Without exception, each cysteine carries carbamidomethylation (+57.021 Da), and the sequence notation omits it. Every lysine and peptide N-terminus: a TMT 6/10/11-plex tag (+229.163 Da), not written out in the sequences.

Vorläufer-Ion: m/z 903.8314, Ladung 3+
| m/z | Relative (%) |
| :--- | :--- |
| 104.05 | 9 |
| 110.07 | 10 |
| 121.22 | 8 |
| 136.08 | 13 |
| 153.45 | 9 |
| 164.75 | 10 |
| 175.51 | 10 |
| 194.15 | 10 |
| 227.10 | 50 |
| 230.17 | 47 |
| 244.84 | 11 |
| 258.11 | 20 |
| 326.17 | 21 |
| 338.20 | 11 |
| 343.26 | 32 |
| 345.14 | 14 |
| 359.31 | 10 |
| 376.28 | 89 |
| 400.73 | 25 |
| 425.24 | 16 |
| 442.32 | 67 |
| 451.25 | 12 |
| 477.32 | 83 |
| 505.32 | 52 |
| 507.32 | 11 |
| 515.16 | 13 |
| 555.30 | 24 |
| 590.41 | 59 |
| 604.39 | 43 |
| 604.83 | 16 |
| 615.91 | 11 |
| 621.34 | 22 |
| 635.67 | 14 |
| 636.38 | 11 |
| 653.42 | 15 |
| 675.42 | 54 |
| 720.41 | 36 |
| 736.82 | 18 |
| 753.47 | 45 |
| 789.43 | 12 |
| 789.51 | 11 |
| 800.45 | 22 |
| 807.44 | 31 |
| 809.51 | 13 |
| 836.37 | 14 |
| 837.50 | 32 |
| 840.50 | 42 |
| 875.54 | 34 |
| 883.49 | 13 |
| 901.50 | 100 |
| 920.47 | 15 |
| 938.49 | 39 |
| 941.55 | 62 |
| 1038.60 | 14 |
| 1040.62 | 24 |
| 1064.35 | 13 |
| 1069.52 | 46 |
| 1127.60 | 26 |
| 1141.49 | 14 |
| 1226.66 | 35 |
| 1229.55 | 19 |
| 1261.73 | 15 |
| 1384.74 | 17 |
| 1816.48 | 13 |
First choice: LVPNM[Oxidation]TPEVVSEQVTSYLTK - high, 99%
Monoisotopic mass: 2708.4712 Da
Backbone bonds with an ion: 15 of 19
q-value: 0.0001
Assigned peaks: 104.05 Imm-M, 136.08 Imm-Y, 227.10 internal-PE, 230.17 intact tag, 258.11 internal-EQ, 326.17 internal-PEV, 343.26 b(1), 345.14 internal-SEQ, 376.28 y(1), 425.24 internal-PEVV, 442.32 b(2), 477.32 y(2), 590.41 y(3), 653.42 b(4), 753.47 y(4), 800.45 b(5), 837.50 b(6)-CH4SO, 840.50 y(5), 883.49 b(6)-H2O, 901.50 b(6), 941.55 y(6), 1040.62 y(7), 1127.60 b(8), 1226.66 b(9), 1384.74 y(10)

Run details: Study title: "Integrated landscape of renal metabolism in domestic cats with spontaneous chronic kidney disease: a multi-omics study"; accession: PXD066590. The sample was sourced from Felis catus. Conditions of this sample: material: kidney medulla. Proteins were subjected to digestion with trypsin. Spectra from Orbitrap Fusion Lumos.